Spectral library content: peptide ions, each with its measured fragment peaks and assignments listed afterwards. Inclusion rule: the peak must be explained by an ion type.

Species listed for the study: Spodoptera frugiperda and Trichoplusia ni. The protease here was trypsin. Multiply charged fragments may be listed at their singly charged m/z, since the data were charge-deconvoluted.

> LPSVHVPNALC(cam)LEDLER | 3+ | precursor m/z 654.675
110.0715; 247 = immonium H,
133.0430; 293 = immonium C(cam),
158.0924; 44 = y1-NH3,
175.1189; 392 = y1,
183.1489; 82 = a2,
209.1402; 61 = int VH-CO,
211.1437; 93 = b2,
212.1029; 150 = int PN,
215.1387; 70 = int LE-CO,
237.1346; 141 = int VH,
243.1337; 71 = int LE,
246.1269; 179 = int LC(cam)-CO,
274.1219; 115 = int LC(cam),
283.1393; 175 = int PNA,
304.1609; 62 = y2,
306.1581; 68 = int SVH-H2O,
324.1663; 112 = int SVH,
336.2020; 30 = int VHV,
358.1592; 49 = int LED,
396.2233; 40 = int PNAL,
400.2197; 35 = y3-NH3,
417.2454; 392 = y3,
421.2186; 178 = int PSVH,
422.7370; 104 = b8++,
506.3095; 32 = a5,
518.1907; 39 = int C(cam)LED,
520.2870; 334 = int PSVHV,
532.2719; 324 = y4,
534.3041; 123 = b5,
605.3778; 101 = a6,
633.3722; 420 = b6,
643.3025; 101 = y5-H2O,
661.3139; 539 = y5,
774.3983; 624 = y6,
816.4694; 32 = a8,
844.4646; 78 = b8,
887.5092; 257 = a9,
915.5088; 124 = b9,
934.4276; 999 = y7,
1000.5922; 56 = a10,
1028.5879; 86 = b10,
1047.5125; 158 = y8,
1118.5536; 44 = y9,
1232.5970; 47 = y10,
1329.6448; 306 = y11
ID confidence: high, 99%

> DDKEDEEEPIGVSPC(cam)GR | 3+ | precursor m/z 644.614
129.1026; 232 = int GV-CO,
133.0434; 27 = immonium C(cam),
157.0974; 58 = int GV,
158.0918; 18 = y1-NH3,
171.1133; 17 = int IG,
175.1193; 80 = y1,
183.1495; 377 = int PI-CO,
185.0930; 20 = int SP,
187.1081; 20 = int VS,
203.0665; 21 = a2,
209.0914; 19 = int EP-H2O,
211.1443; 102 = int PI,
227.1027; 73 = int EP,
231.0615; 25 = b2,
232.1407; 31 = y2,
240.1344; 43 = int KE-H2O,
241.0823; 51 = int EE-H2O,
244.1293; 41 = int DK,
245.0783; 20 = int ED,
245.1156; 108 = y4++,
258.0906; 41 = int PC(cam),
258.1455; 124 = int KE,
259.0927; 44 = int EE,
268.1663; 95 = int PIG,
340.1852; 23 = int EPI,
359.1566; 24 = b3,
392.1713; 52 = y3,
470.1884; 77 = b4-H2O,
472.1948; 88 = y4-NH3,
488.1997; 58 = b4,
489.2243; 333 = y4,
503.1586; 18 = int EDEE,
558.2470; 23 = y5-H2O,
559.2298; 32 = y5-NH3,
576.2563; 522 = y5,
585.2128; 19 = b5-H2O,
603.2264; 81 = b5,
675.3245; 160 = y6,
732.3494; 999 = y7,
843.3040; 66 = b7-H2O,
845.4303; 182 = y8,
861.3107; 109 = b7,
942.4830; 204 = y9,
962.3634; 17 = a8,
972.3411; 92 = b8-H2O,
990.3533; 226 = b8,
1087.4111; 23 = b9,
1257.5105; 18 = b11
ID confidence: high, 99%

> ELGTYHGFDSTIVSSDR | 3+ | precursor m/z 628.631
110.0716; 278 = immonium H,
120.0810; 493 = immonium F,
136.0758; 216 = immonium Y,
158.0924; 61 = y1-NH3,
175.1190; 496 = y1,
215.1391; 421 = a2,
225.1234; 96 = b2-H2O,
243.1337; 54 = b2,
273.1160; 60 = y2-NH3,
360.1516; 44 = y3-NH3,
377.1781; 143 = y3,
383.1925; 52 = b4-H2O,
447.1833; 58 = y4-NH3,
457.1822; 70 = int HGFD,
459.1984; 34 = int GTYH,
464.2101; 758 = y4,
545.2725; 39 = y5-H2O,
546.2548; 49 = b5-H2O,
563.2784; 999 = y5,
676.3630; 235 = y6,
683.3137; 88 = b6-H2O,
740.3374; 77 = b7-H2O,
777.4124; 39 = y7,
864.4439; 40 = y8,
887.4025; 56 = b8-H2O,
1002.4320; 184 = b9-H2O,
1020.4426; 34 = b9,
1089.4642; 61 = b10-H2O,
1183.5592; 113 = y11,
1190.5106; 100 = b11-H2O,
1208.5232; 31 = b11,
1320.6168; 111 = y12,
1641.7478; 41 = y15
ID confidence: high, 99%